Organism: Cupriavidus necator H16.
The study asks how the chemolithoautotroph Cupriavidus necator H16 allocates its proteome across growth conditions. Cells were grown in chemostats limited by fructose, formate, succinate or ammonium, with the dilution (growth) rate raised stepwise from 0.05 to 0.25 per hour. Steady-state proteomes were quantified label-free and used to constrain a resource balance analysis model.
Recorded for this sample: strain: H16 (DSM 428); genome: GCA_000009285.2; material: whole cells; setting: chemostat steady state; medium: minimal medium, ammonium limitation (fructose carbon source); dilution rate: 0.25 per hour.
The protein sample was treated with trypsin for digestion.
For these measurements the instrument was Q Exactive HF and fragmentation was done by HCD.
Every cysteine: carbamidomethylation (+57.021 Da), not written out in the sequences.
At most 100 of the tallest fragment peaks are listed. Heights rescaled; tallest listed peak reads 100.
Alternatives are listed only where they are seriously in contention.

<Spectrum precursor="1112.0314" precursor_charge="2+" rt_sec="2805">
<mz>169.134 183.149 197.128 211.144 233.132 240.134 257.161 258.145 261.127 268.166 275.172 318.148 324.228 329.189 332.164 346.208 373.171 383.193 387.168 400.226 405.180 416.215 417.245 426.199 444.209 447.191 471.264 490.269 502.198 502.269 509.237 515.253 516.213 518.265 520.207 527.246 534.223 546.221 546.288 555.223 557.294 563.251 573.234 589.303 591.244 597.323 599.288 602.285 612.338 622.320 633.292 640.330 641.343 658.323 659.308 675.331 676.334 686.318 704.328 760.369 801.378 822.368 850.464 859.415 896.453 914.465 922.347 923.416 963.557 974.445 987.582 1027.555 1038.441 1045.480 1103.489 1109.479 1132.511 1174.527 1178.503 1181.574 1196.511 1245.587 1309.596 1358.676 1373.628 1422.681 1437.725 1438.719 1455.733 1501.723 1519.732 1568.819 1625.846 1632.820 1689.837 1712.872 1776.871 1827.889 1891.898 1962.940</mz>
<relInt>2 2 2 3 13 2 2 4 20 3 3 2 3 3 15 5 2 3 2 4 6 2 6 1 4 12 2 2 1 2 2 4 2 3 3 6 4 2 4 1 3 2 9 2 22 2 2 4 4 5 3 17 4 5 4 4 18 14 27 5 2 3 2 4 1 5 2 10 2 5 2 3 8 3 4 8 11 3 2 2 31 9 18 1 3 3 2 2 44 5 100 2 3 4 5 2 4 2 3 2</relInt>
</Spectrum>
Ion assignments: {"1519.732": "y14", "1455.733": "y14-CH4SO", "1196.511": "y11", "704.328": "b7", "591.244": "b6", "261.127": "b2", "1309.596": "y12", "676.334": "a7", "640.330": "b7-CH4SO", "332.164": "b3", "686.318": "b7-H2O", "233.132": "a2", "447.191": "b4", "1132.511": "y11-CH4SO", "923.416": "y8", "573.234": "b6-H2O", "1109.479": "y10", "1038.441": "y9", "527.246": "b6-CH4SO", "417.245": "y4", "1689.837": "y16", "760.369": "y14^2", "1501.723": "y14-H2O", "914.465": "b9", "346.208": "y3", "974.445": "y9-CH4SO", "258.145": "y2-NH3", "546.288": "y5", "534.223": "b5", "675.331": "y6", "1776.871": "y17", "1632.820": "y15", "859.415": "y8-CH4SO", "1891.898": "y18", "1422.681": "y13", "383.193": "b4-CH4SO", "1027.555": "b10", "1045.480": "y10-CH4SO", "211.144": "int. LP", "822.368": "y7", "1625.846": "y16-CH4SO", "324.228": "int. LPI", "275.172": "y2", "268.166": "b3-CH4SO", "563.251": "a6", "183.149": "int. LP-CO", "801.378": "b8", "597.323": "int. PIISAD", "197.128": "b2-CH4SO", "373.171": "int. DSGL", "1712.872": "y17-CH4SO", "1962.940": "y19", "516.213": "b5-H2O", "1827.889": "y18-CH4SO", "1178.503": "y11-H2O", "257.161": "y2-H2O", "963.557": "b10-CH4SO", "1568.819": "y15-CH4SO", "850.464": "b9-CH4SO", "896.453": "b9-H2O", "1358.676": "y13-CH4SO"}
Candidate sequences: {"M(+15.99)LADSGLPIISADTM(+15.99)EEAAQK": "99%"}
Modifications: oxidation on M1 and oxidation on M15 | Precursor mass error: +1.6 ppm | Share of listed intensity explained: 82% | Bond coverage: 18 of 20 | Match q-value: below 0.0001 | Protein match: Succinate--CoA ligase [ADP-forming] subunit beta (sucC, Q0KE75) | Species: Cupriavidus necator | Precursor neutral mass: 2222.048 Da | Residues the ladder does not order: M1-L2, Q20-K21